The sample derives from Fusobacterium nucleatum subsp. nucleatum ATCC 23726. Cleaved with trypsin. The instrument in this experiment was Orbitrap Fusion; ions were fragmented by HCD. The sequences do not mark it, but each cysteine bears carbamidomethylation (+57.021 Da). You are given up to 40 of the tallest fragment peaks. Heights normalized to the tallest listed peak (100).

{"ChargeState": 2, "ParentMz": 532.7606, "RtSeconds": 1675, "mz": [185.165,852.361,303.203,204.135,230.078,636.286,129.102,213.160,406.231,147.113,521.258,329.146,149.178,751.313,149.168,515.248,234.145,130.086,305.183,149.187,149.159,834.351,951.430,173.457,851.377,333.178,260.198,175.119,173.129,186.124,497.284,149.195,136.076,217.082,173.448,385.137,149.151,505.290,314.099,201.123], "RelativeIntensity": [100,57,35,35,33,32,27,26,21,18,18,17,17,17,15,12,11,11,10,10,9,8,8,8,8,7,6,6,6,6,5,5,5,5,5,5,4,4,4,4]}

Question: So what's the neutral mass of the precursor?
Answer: 1063.507 Da, found by subtracting 1.00728 from the m/z and multiplying the difference by 2.

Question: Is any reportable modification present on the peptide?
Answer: Yes, specifically deamidation on N5.

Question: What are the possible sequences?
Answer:
  LVTDN(+0.98)DTASK - 0.99

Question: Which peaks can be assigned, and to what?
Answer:
a2	185.165
y8	852.361
y6	636.286
y1-H2O	129.102
b2	213.160
y4	406.231
y1	147.113
y5	521.258
y7	751.313
y2	234.145
y1-NH3	130.086
y3	305.183
y8-H2O	834.351
y9	951.430
int. VT-CO	173.129
int. TD	217.082
int. VT	201.123